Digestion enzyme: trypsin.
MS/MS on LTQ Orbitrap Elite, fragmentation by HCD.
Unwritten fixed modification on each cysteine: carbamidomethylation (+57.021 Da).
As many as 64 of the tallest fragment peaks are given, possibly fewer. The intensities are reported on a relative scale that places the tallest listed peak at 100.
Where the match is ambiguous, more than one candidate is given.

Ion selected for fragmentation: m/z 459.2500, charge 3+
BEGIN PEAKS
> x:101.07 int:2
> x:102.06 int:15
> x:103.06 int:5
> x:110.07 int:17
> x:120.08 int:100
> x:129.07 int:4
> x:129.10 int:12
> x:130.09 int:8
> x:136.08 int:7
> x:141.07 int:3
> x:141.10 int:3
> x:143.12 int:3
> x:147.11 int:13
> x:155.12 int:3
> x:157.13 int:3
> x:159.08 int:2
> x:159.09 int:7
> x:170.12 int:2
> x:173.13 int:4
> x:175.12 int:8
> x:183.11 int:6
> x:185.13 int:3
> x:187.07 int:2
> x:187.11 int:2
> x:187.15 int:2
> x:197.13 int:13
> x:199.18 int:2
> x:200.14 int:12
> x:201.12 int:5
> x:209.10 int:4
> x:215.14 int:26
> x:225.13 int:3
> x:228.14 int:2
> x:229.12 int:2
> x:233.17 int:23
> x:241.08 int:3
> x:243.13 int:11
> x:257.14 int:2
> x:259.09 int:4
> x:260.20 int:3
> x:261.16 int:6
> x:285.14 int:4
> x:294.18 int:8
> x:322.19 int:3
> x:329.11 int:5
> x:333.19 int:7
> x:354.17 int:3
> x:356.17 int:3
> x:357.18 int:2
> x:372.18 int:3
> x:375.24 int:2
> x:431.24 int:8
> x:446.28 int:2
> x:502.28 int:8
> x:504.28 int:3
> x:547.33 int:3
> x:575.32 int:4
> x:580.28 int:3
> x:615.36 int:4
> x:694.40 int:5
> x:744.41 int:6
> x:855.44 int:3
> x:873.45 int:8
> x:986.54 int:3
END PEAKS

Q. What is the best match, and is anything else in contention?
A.
  FLEIEELAHFK	high

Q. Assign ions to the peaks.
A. 102.06 is E immonium, 110.07 is H immonium, 120.08 is F immonium, 129.10 is y1-H2O, 130.09 is y1-NH3, 147.11 is y1, 157.13 is internal LA-CO, 185.13 is internal LA, 209.10 is internal AH, 215.14 is internal LE-CO, 225.13 is internal LE-H2O, 233.17 is a2, 241.08 is internal EE-H2O, 243.13 is internal LE, 257.14 is internal HF-CO, 259.09 is internal EE, 261.16 is b2, 285.14 is internal HF, 294.18 is y2, 322.19 is internal LAH, 354.17 is internal EIE-H2O, 356.17 is internal AHF, 372.18 is internal EIE, 431.24 is y3, 502.28 is y4, 615.36 is y5, 744.41 is y6, 855.44 is y7-H2O, 873.45 is y7, 986.54 is y8

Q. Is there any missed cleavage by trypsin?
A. None present.

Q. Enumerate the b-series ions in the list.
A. b2.

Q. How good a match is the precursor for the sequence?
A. That is an error of +7.1 ppm, since the calculated m/z is 459.2467.

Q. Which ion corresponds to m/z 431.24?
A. For m/z 431.24, the assignment is y3: the last 3 residues (HFK), charge 1+.